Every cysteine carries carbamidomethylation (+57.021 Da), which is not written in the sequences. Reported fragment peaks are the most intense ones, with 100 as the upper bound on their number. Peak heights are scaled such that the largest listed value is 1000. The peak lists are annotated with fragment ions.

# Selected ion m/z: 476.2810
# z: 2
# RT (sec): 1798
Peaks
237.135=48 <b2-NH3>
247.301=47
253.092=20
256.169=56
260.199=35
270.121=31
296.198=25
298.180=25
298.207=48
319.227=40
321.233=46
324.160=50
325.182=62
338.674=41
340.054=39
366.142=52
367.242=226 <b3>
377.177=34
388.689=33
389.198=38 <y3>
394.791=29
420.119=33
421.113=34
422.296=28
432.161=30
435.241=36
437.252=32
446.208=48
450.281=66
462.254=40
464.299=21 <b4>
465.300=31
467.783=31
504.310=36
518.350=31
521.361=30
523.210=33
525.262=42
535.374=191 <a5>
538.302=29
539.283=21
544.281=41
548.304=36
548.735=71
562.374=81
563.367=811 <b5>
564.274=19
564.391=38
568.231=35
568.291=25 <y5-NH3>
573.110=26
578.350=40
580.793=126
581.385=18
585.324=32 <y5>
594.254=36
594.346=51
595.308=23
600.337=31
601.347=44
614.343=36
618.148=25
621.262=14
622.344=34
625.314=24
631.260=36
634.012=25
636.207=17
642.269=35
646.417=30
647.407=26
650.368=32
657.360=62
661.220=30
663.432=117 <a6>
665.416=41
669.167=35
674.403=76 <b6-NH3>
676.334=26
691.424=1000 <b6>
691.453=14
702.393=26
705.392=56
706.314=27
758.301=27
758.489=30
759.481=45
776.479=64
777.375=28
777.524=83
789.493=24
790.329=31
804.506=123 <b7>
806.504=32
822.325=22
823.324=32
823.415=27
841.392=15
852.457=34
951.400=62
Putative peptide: RPLPVQLE, 90%
Modified residues: none | Calculated mass: 950.5549 Da | Precursor error: -7.8 ppm | Bonds covered: 5 of 7 | From protein: PepSY-associated transmembrane protein (CCNA_03155, A0A0H3CCE6) | Protein's organism: Caulobacter vibrioides | Measured neutral mass: 950.547 Da | Stretches of unproven order: R1-L3

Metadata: The sample comes from Caulobacter vibrioides NA1000. Sample details: strain: NA1000; medium: PYE. Peptides were generated by digestion with trypsin. MS used: timsTOF Pro.